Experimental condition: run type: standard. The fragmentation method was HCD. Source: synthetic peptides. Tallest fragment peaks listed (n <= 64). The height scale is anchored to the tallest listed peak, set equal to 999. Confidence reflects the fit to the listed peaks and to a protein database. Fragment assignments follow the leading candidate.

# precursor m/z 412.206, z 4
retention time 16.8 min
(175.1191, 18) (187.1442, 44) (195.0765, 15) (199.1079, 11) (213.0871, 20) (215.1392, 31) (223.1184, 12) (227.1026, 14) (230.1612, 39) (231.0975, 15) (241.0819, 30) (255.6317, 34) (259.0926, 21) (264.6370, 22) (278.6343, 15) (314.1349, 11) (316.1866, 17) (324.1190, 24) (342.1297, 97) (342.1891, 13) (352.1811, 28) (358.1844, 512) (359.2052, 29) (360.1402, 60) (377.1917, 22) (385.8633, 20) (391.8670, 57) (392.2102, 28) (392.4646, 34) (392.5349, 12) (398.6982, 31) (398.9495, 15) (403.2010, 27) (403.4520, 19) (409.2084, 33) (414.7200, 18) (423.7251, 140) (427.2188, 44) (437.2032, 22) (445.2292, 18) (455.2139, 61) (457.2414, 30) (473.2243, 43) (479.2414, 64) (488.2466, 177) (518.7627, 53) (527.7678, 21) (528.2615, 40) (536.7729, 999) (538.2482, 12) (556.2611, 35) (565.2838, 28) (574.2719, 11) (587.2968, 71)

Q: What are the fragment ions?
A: 175.1191 is y1 +R | 230.1612 is y3 2+ +KR | 359.2052 is y5 2+ +EE | 423.7251 is y6 2+ +E | 488.2466 is y7 2+ +E | 536.7729 is y8 2+ +P | 358.1844 is y8 3+ | 587.2968 is y9 2+ +T | 391.8670 is y9 3+ | 259.0926 is b2 +EE | 360.1402 is b3 +T | 473.2243 is b4 +L | 574.2719 is b5 +T | 414.7200 is y6-H2O 2+ | 479.2414 is y7-H2O 2+ | 527.7678 is y8-H2O 2+ | 528.2615 is y8-NH3 2+ | 241.0819 is b2-H2O | 342.1297 is b3-H2O | 455.2139 is b4-H2O | 556.2611 is b5-H2O | 231.0975 is a2 | 445.2292 is a4 | 187.1442 is int. TL-CO | 199.1079 is int. TP | 215.1392 is int. TL | 227.1026 is int. PE | 316.1866 is int. TLT

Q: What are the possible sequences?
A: EETLTPEEEEKRR
Estimated confidence: 99%

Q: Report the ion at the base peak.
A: The peak at m/z 536.7729 is y8 2+: the last 8 residues (PEEEEKRR), charge 2+.

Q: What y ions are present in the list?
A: y1, y3, y5, y6, y7, y8 and y9.